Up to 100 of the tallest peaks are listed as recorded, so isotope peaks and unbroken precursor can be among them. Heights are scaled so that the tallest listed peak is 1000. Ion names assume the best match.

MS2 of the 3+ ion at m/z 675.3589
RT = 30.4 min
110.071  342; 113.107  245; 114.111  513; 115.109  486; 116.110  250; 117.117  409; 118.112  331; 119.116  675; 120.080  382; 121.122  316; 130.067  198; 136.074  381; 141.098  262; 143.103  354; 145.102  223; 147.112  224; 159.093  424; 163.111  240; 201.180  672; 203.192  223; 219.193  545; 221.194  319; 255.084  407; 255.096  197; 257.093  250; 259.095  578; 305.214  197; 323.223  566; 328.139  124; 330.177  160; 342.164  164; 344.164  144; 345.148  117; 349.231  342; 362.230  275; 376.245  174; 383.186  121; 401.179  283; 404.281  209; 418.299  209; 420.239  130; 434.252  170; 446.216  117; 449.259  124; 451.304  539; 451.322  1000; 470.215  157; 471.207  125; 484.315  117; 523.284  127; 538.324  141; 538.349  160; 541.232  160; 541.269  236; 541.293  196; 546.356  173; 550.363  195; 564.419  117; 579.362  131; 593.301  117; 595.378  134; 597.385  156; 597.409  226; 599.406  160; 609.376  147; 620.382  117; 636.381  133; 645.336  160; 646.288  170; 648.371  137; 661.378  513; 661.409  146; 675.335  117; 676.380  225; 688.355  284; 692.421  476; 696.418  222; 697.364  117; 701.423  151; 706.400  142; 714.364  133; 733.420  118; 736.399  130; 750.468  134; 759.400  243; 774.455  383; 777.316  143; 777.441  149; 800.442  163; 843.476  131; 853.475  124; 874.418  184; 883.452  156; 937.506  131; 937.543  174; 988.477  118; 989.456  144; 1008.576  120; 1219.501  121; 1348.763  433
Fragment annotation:
541.29: y(5)
688.36: y(6)
759.40: y(7)
874.42: y(8)
988.48: y(9)
362.23: b(1)
546.36: b(3)
661.38: b(4)
774.46: b(5)
937.54: b(6)
523.28: y(5)-H2O
110.07: immonium H
136.07: immonium Y
305.21: tag ion
113.11: reporter
114.11: reporter
115.11: reporter
116.11: reporter
117.12: reporter
118.11: reporter
119.12: reporter
121.12: reporter
Leading candidate: (itraq8)-GLADLYVNDAFGTAHR
Confidence in the match: 0.99
Modified residues: an iTRAQ 8-plex tag on the N-terminus
Calculated mass: 2023.0430 Da
Mass error: +5.9 ppm
Intensity explained: 28%
Observed mass: 2023.055 Da
Termini: one end was not made by the enzyme
Order taken from the database: L2-A3, G12-R16

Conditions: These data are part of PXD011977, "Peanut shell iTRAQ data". Material from Arachis hypogaea was analysed. Conditions of this sample: run type: fraction series; material: shell; extract: high-pH reversed-phase peptide fraction; itraq channels: mixed treatment conditions. Protease for the digest: trypsin. The spectra were recorded on TripleTOF 5600.